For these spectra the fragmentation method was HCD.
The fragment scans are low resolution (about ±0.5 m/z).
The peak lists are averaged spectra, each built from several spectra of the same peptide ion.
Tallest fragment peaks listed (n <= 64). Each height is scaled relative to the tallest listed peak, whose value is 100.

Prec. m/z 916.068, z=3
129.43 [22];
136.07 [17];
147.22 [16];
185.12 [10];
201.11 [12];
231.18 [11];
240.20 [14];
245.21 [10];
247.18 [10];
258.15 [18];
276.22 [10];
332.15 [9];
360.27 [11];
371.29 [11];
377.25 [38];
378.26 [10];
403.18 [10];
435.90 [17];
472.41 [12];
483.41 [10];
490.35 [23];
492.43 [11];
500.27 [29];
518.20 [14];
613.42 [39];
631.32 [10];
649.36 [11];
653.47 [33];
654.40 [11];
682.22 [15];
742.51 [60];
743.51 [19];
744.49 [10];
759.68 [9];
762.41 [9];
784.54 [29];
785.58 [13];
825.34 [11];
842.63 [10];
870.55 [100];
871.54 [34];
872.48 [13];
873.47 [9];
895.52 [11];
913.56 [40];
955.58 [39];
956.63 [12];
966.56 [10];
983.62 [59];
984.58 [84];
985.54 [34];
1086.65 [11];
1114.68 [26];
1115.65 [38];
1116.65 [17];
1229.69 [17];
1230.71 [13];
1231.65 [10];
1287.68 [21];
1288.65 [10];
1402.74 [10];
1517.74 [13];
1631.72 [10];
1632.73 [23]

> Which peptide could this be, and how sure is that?
  VRDEIEQLMDDDGDMAEMYLTEK [0.99]

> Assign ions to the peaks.
147.22 y1, 276.22 y2, 377.25 y3, 490.35 y4, 653.47 y5, 784.54 y6, 913.56 y7, 984.58 y8, 1115.65 y9, 1287.68 y11, 1402.74 y12, 1517.74 y13, 759.68 y13 2+, 1632.73 y14, 371.29 b3, 500.27 b4, 613.42 b5, 742.51 b6, 870.55 b7, 435.90 b7 2+, 983.62 b8, 492.43 b8 2+, 1114.68 b9, 1229.69 b10, 1631.72 b14, 360.27 y3-NH3, 472.41 y4-H2O, 895.52 y7-H2O, 1086.65 a9, 483.41 b4-NH3 or b8-H2O 2+, 966.56 b8-NH3 or y8-H2O, 136.07 immonium Y, 378.26 y3 isotope, 654.40 y5 isotope, 743.51 b6 isotope, 785.58 y6 isotope, 871.54 b7 isotope, 985.54 y8 isotope, 1116.65 y9 isotope, 1288.65 y11 isotope

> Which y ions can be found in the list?
y1, y2, y3, y4, y5, y6, y7, y8, y9, y11, y12, y13 and y14.

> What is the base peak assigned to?
m/z 870.55 is due to b7, that is, the first 7 residues (VRDEIEQ), charge 1+.